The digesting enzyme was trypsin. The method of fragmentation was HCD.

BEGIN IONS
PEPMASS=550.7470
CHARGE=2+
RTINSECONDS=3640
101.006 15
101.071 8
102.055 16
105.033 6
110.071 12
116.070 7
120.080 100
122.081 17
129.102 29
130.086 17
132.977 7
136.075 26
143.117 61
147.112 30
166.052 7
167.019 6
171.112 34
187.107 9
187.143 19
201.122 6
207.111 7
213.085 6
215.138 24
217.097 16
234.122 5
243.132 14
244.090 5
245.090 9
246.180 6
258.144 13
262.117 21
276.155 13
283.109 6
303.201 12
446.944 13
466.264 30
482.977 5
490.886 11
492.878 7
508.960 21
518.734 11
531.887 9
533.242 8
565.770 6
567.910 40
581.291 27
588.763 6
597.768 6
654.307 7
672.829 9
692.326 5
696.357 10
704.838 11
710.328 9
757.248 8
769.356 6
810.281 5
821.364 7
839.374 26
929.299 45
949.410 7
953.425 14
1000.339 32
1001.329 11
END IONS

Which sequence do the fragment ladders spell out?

Precursor: m/z 550.7470; charge: 2+; neutral mass: 1099.479 Da.

Series: y; read from: C-terminus; start: water plus a proton (19.018):
y1 147.112: +128.094 = K
y2 246.180: +99.068 = V
y3 303.201: +57.021 = G
y4 466.264: +163.063 = Y
y5 581.291: +115.027 = perhaps D
y6 710.328: +129.037 = E
y7 839.374: +129.046 = E
y8 953.425: +114.051 = N
Intact peptide (MH+) less the final y ion: 147.06 = F

Result: FNEE(115.027 Da)YGVK, incomplete where a mass is shown.

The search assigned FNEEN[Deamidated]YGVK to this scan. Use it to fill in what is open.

115.027 = N[Deamidated] (calculated 115.027)
Calculated mass 1099.482 Da; observed 1099.479 Da.

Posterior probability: 99%
Explained peaks: 102.055 is immonium E, 120.080 is immonium F, 129.102 is y1-H2O, 130.086 is y1-NH3, 136.075 is immonium Y, 147.112 is y1, 234.122 is a2, 245.090 is b2-NH3, 246.180 is y2, 262.117 is b2, 303.201 is y3, 466.264 is y4, 581.291 is y5, 692.326 is y6-H2O, 710.328 is y6, 821.364 is y7-H2O, 839.374 is y7, 953.425 is y8